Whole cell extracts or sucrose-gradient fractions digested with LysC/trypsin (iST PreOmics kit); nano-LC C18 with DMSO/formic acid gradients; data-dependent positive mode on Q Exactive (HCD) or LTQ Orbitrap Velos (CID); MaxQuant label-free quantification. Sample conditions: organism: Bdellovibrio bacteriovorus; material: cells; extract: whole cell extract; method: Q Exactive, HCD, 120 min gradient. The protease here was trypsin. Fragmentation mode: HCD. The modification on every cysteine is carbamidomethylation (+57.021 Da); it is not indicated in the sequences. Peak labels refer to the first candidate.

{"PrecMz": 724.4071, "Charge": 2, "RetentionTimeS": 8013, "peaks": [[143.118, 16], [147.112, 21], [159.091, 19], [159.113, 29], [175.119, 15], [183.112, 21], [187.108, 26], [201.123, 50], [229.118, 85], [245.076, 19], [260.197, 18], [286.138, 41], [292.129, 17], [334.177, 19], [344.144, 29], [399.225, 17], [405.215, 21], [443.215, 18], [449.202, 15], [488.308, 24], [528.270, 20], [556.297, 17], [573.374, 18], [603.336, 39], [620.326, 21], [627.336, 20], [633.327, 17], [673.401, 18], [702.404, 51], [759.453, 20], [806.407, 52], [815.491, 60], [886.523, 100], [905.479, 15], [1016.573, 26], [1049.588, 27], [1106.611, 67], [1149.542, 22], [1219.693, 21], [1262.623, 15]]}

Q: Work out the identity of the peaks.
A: 147.112 (y1 +K), 260.197 (y2 +I), 488.308 (y4 +EV), 603.336 (y5 +D), 702.404 (y6 +V), 815.491 (y7 +L), 886.523 (y8 +A), 1049.588 (y9 +Y), 1106.611 (y10 +G), 1219.693 (y11 +L), 229.118 (b2 +LD), 399.225 (b4 +LG), 633.327 (b6 +YA), 201.123 (a2), 245.076 (int(DE)), 286.138 (int(DLG)), 292.129 (int(GYA)), 334.177 (int(LGY)), 344.144 (int(VDE)), 405.215 (int(LGYA)), 443.215 (int(VDEV)), 449.202 (int(DLGY))

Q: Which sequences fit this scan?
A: LDLGYALVDEVIK (0.99)

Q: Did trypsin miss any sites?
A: No missed cleavages.

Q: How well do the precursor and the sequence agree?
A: The mass error is +1.8 ppm, as the calculated m/z is 724.4058.